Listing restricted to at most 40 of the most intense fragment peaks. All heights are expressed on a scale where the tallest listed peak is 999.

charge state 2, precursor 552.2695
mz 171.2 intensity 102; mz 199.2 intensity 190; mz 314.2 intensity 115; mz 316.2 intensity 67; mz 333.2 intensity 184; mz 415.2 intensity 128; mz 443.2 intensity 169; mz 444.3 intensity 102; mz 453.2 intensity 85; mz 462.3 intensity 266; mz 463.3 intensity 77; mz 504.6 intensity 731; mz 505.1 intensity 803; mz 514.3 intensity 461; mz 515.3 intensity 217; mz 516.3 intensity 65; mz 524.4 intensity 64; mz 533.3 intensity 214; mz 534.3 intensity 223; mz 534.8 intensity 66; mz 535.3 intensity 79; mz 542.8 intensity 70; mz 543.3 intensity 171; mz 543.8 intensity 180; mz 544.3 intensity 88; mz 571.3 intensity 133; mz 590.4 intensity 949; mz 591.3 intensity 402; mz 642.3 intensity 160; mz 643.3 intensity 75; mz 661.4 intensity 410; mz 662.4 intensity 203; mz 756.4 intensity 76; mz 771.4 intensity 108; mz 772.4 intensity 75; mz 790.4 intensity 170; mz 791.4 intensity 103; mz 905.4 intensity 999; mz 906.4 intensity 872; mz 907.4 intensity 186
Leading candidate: VVDEAGAESAR
Match confidence: 0.99
Modifications: none | Formula: C44H74N14O19 | Calculated mass: 1102.5255 Da | Bonds covered: 7 of 10 | Neutral mass: 1102.524 Da | Residues the ladder does not order: S9-R11
Matched peaks:
171.2	a2
199.2	b2
314.2	b3
316.2	y3-NH3
333.2	y3
415.2	a4
443.2	b4
453.2	y9++
462.3	y4
463.3	y4 M+1
514.3	b5
533.3	y5
571.3	b6
590.4	y6
591.3	y6 M+1
642.3	b7
661.4	y7
662.4	y7 M+1
771.4	b8
790.4	y8
791.4	y8 M+1
905.4	y9

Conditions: Species listed for the study: Bifidobacterium longum subsp. infantis and Bifidobacterium longum subsp. infantis ATCC 15697 = JCM 1222 = DSM 20088. The study tests whether Bifidobacterium longum subsp. infantis can use the nitrogen in N-acetylglucosamine (NAG), an amino sugar residue of human milk oligosaccharides, as a nitrogen source. The type strain was grown in modified MRS with complex nitrogen, L-cysteine only, or L-cysteine plus NAG, in triplicate. Some cultures carried 15N-labeled NAG or 15N-labeled L-cysteine so that incorporation into the proteome could be tracked and compared. Conditions of this sample: strain: ATCC 15697 (UMA 272); material: cells; medium: modified MRS with L-cysteine 0.03% and N-acetylglucosamine 2%; treatment: 15N-labeled N-acetylglucosamine; time: mid-exponential phase. The protease here was trypsin. The peptides were measured on Orbitrap Fusion. Expect fragment mass errors of up to 0.5 m/z.